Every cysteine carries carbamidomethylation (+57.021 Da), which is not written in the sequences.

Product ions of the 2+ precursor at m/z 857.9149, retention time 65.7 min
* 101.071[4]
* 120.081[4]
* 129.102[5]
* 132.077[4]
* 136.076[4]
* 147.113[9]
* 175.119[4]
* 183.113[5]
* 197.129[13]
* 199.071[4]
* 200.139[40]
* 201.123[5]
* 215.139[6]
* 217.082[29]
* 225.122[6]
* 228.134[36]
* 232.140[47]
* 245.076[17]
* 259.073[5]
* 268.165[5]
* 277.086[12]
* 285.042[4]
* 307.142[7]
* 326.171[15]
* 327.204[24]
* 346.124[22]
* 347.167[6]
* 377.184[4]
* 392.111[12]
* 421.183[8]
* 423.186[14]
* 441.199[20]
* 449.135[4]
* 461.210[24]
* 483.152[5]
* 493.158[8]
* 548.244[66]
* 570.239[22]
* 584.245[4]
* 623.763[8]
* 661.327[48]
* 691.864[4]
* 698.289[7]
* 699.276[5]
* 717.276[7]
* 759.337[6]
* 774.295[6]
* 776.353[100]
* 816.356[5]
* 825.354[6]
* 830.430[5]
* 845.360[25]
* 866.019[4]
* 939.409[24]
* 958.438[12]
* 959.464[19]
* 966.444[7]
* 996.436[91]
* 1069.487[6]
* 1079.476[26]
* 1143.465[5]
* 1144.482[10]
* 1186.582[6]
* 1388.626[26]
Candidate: NLVTSNQLFNYNCK
Assignment confidence: secure
PTMs: only the fixed ones; Monoisotopic mass: 1713.8145 Da; Precursor mass error: +0.5 ppm; Cleavages seen: 9 of 13; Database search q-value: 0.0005; Source protein: Cilia- and flagella-associated protein 43 (Dmel\CG17687, Q9VU57); Protein positions: 896-909; Protein's organism: Drosophila melanogaster; Observed mass: 1713.815 Da; Residues the ladder does not order: N1-L2, T4-Q7
Matched peaks: 101.071 -> Imm-Q, 120.081 -> Imm-F, 129.102 -> y_1-H2O, 136.076 -> Imm-Y, 147.113 -> y_1, 200.139 -> a_2, 228.134 -> b_2, 307.142 -> y_2, 327.204 -> b_3, 421.183 -> y_3, 584.245 -> y_4, 698.289 -> y_5, 845.360 -> y_6, 958.438 -> y_7, 1069.487 -> y_8-NH3, 1388.626 -> y_11

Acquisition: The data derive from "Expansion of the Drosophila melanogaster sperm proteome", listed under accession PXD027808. The biological source of the sample is Drosophila melanogaster. Sample conditions: strain: w1118; material: sperm from seminal vesicles; time: 7 days old; medium: cornmeal medium. Cleavage enzyme: trypsin. MS used: Q Exactive.